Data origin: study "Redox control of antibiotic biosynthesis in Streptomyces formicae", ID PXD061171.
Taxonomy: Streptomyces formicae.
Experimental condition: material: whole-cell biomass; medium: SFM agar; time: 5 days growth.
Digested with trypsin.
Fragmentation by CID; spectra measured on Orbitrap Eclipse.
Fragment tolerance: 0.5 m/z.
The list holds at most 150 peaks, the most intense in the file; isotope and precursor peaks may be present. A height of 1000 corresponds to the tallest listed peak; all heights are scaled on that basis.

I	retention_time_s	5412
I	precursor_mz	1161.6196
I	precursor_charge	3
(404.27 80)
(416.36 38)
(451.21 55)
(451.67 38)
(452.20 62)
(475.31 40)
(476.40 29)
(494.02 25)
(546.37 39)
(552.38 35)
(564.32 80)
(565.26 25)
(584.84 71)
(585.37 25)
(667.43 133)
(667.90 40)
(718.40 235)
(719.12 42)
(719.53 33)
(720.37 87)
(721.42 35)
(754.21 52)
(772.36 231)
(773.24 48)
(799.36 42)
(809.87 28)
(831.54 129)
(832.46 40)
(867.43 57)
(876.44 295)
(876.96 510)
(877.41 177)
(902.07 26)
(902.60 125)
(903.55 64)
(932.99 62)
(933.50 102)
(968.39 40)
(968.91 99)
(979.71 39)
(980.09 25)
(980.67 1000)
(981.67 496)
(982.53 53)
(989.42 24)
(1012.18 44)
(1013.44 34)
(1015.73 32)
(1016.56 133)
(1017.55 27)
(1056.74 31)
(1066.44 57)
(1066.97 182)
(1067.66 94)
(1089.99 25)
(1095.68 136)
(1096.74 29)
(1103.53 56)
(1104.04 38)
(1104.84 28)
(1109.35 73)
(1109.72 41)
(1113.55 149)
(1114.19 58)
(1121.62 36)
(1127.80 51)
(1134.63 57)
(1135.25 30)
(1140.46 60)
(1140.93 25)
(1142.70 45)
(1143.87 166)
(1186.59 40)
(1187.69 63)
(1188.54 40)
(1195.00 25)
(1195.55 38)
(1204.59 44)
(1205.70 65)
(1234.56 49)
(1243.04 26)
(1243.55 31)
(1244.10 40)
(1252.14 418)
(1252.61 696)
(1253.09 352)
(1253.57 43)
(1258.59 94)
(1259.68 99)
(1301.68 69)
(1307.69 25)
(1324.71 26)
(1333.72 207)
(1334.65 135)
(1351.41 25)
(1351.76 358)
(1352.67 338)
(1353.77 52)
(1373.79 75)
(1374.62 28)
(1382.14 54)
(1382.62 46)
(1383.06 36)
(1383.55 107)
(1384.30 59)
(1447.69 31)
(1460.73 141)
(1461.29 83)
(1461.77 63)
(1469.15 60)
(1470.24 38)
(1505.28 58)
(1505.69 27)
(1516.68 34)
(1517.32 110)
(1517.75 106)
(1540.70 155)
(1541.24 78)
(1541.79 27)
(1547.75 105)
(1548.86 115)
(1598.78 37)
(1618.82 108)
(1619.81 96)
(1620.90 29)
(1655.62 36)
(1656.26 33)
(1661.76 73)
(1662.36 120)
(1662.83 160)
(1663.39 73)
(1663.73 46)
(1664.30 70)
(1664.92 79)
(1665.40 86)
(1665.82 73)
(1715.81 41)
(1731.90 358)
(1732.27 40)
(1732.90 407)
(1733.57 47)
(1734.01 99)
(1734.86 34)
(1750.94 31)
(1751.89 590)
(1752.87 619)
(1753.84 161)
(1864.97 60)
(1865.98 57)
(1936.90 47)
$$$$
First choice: [TMTpro]-VAAGDIANSTFPVAIPGHSDYDPYGVLK[TMTpro] (0.99)
PTMs: a TMTpro tag on the N-terminus and a TMTpro tag on K28 | Chemical formula: C147[13C]14H246N34[15N]4O47 | Precursor mass error: -0.3 ppm | Protein: Oligopeptide ABC transporter, periplasmic oligopeptide-binding protein OppA (KY5_5630, A0A291QGG7) | Taxon: Streptomyces formicae | Precursor neutral mass: 3481.837 Da
Annotated peaks:
  404.27 b1
  475.31 b2
  564.32 y2
  565.26 y2 13C
  585.37 b4-H2O
  718.40 b5
  720.37 y4
  721.42 y4 13C
  831.54 b6
  832.46 b6 13C
  876.44 y13++
  902.60 b7
  903.55 b7 13C
  932.99 y14++
  968.91 y15++
  980.67 y6
  981.67 y6 13C
  1012.18 b18++
  1016.56 b8
  1017.55 b8 13C
  1066.97 y17++
  1095.68 y7
  1096.74 y7 13C
  1103.53 b9
  1113.55 b20++
  1186.59 b10-H2O
  1204.59 b10
  1252.61 b22++
  1258.59 y8
  1333.72 b11-H2O
  1351.76 b11
  1352.67 b11 13C
  1382.14 b24++
  1383.55 y23++
  1460.73 y10
  1540.70 y27++
  1547.75 b13
  1548.86 b13 13C
  1618.82 b14
  1619.81 b14 13C
  1731.90 b15
  1751.89 y13
  1752.87 y13 13C
  1864.97 y14
  1865.98 y14 13C